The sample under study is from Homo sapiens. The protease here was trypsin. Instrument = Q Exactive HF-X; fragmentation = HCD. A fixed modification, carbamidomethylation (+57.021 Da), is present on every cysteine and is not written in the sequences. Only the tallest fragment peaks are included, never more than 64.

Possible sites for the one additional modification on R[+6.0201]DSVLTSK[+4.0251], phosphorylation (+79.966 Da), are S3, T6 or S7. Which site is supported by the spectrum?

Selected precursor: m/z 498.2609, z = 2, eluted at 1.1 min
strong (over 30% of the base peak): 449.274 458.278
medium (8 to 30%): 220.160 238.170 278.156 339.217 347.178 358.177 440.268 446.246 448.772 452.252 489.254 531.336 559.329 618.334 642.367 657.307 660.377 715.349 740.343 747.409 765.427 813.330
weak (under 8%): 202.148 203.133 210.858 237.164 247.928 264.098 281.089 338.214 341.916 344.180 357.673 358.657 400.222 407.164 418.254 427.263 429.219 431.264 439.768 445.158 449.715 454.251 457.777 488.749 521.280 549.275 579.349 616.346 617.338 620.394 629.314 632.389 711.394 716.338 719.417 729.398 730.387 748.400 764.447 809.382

The ion evidence from y3 at 339.217, b3 at 445.158 and b5 at 657.307 matches a modified S3 and not a modification on T6. S3, not S7, is consistent with y2 at 238.170, y3 at 339.217 and b5 at 657.307. The site of modification is S3; the peptide is R[+6.0201]DS[+79.9663]VLTSK[+4.0251].

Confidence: 99%
What each peak is: 220.160 is y2-H2O, 238.170 is y2, 264.098 is b4-NH3^2+, 278.156 is b2, 339.217 is y3, 347.178 is b3-H3PO4, 445.158 is b3, 446.246 is b4-H3PO4, 449.274 is precursor-H3PO4^2+, 489.254 is precursor-H2O^2+, 559.329 is b5-H3PO4, 620.394 is y6-H3PO4, 629.314 is a5, 657.307 is b5, 660.377 is b6-H3PO4, 740.343 is b6-H2O, 747.409 is b7-H3PO4